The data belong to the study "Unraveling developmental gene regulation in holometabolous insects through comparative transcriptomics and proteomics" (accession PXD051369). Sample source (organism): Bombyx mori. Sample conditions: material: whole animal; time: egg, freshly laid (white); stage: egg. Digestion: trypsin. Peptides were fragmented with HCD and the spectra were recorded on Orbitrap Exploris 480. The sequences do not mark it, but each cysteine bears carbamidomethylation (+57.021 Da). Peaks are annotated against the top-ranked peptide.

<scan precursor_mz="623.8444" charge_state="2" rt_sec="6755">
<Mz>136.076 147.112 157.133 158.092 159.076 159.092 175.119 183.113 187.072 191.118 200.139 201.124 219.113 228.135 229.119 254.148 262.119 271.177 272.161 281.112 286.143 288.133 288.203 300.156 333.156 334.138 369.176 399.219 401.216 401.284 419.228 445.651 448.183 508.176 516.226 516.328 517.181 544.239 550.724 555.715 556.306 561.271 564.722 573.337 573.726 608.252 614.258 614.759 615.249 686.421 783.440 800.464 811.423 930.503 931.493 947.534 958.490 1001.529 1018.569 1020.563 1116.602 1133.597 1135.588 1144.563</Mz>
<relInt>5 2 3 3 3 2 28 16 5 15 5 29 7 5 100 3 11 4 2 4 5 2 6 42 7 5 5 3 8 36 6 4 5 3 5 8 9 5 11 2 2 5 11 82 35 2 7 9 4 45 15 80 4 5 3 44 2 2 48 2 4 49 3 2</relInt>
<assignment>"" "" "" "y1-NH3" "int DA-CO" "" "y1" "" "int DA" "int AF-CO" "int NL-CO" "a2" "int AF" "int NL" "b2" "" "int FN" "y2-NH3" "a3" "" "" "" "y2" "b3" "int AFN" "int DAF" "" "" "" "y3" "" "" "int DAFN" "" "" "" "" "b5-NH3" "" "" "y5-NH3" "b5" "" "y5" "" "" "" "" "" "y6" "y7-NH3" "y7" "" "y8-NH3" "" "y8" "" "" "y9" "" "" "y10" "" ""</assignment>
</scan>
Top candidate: IDAFNLGDLLR - almost certain
PTMs: none
Elemental formula: C56H91N15O17
Theoretical neutral mass: 1245.6717 Da
Intensity explained: 78%
Neutral mass: 1245.674 Da
Order not shown by the fragments: G7-D8